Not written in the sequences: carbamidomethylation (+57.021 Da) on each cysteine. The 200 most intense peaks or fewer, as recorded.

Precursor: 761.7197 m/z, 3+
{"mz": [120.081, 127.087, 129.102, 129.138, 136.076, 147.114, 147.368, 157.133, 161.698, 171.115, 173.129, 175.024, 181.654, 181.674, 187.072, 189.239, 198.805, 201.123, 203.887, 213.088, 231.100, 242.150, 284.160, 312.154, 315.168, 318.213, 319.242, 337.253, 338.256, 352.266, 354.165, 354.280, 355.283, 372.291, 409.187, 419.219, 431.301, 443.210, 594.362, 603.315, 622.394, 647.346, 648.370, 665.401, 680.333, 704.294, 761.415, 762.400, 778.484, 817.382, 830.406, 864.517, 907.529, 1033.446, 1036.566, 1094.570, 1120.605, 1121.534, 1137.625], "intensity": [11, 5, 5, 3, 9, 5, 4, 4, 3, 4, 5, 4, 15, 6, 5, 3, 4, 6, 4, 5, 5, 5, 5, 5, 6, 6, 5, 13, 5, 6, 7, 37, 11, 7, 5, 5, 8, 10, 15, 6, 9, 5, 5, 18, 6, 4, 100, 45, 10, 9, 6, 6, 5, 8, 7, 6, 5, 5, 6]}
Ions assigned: y1 147.114, y2 318.213, y3 431.301, y4 594.362, y5 665.401, y6 778.484, y7 907.529, y8 1036.566, y9 1137.625, b2 187.072, b6 704.294, b7 817.382, b9 1033.446, y1-H2O 129.102, y5-NH3 648.370, y9-NH3 1120.605, Imm-Y 136.076
Possible peptides:
1) ADLEM(ox)QIESLTEELAYLK(carb)K	90%
PTMs: oxidation on M5 and carbamylation on K18
Elemental formula: C99H163N23O36S
Theoretical neutral mass: 2282.1352 Da
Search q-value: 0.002

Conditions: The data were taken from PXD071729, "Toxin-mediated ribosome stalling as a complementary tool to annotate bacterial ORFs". Material from Mycobacterium tuberculosis H37Rv was analysed. The proteins had been digested by trypsin. Data were collected on Orbitrap Eclipse.